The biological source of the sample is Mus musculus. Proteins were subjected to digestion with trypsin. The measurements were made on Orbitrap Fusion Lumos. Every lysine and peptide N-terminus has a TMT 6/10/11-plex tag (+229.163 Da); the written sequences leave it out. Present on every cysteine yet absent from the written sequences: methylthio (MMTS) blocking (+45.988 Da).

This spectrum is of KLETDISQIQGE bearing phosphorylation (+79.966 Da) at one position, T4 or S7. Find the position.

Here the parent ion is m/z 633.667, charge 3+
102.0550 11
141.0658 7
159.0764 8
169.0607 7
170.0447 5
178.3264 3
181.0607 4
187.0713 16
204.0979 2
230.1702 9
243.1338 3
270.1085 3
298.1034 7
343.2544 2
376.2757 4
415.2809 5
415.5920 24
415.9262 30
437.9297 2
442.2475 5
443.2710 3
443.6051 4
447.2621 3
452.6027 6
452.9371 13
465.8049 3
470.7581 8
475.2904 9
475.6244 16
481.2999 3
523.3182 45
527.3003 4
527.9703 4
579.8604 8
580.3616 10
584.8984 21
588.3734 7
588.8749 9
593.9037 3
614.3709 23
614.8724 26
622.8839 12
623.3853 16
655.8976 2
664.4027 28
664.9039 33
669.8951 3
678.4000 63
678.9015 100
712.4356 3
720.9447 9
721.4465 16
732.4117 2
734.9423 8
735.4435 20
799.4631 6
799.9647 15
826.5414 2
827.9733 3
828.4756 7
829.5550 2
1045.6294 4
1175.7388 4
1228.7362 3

Modification at S7 explains b5++ at 523.3182, b6++ at 579.8604 and b5 at 1045.6294; modification at T4 does not. S7 bears the modification, and the peptide is KLETDIS[Phospho]QIQGE.

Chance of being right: 99%
Labelled peaks:
* 678.9015 = b8-H3PO4++ 13C
* 678.4000 = b8-H3PO4++
* 523.3182 = b5++
* 614.8724 = b7-H3PO4++ 13C
* 614.3709 = b7-H3PO4++
* 187.0713 = y2-H2O
* 102.0550 = imm E
* 580.3616 = b6++ 13C
* 230.1702 = whole tag
* 734.9423 = b9-H3PO4++
* 579.8604 = b6++
* 415.2809 = b3++
* 1045.6294 = b5
* 465.8049 = b4++
* 829.5550 = b3